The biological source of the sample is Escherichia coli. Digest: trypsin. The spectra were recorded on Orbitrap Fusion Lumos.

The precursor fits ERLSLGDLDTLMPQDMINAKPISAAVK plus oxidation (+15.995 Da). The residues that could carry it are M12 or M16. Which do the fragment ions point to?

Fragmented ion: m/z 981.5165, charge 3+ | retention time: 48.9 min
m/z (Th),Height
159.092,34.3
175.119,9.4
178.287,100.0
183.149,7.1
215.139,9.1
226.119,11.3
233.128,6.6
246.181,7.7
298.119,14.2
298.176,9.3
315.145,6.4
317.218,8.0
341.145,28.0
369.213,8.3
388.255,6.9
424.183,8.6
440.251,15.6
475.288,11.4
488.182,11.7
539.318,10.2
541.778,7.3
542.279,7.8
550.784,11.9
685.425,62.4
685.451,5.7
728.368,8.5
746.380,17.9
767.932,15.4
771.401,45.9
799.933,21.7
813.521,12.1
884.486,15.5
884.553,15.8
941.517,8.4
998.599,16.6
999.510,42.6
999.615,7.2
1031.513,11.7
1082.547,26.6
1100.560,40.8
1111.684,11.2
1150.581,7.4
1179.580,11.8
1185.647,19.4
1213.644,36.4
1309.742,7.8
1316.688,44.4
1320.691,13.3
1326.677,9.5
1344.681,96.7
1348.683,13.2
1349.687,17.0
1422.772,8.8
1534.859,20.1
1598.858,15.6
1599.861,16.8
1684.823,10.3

Result: site M16, ERLSLGDLDTLMPQDM[+15.9949]INAKPISAAVK. Evidence: y15^2 at 799.933, b12 at 1344.681 and y15 at 1598.858. Fits M16. Does not fit M12.

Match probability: 99%
Fragment ions:
1344.68 b12
685.43 y7
771.40 b7
1316.69 a12
999.51 b9
1100.56 b10
1213.64 b11
341.15 internal PQD
1082.55 b10-H2O
799.93 y15^2
1534.86 y15-CH4SO
1185.65 a11
1599.86 y15 M+1
998.60 y10
884.55 y9
1598.86 y15
440.25 internal PISAA
884.49 b8
767.93 y15-CH4SO^2
1320.69 y25-NH3^2
813.52 y8
550.78 b10^2
488.18 internal PQDM[+15.9949]
475.29 y5
226.12 internal PQ
1111.68 y11
1684.82 b15
539.32 internal PISAAV
1326.68 b12-H2O
298.18 internal PIS
215.14 internal TL
369.21 internal PISA
317.22 y3
1309.74 y13-CH4SO
542.28 b10-H2O^2 M+1
246.18 y2
541.78 b10-H2O^2
388.26 y4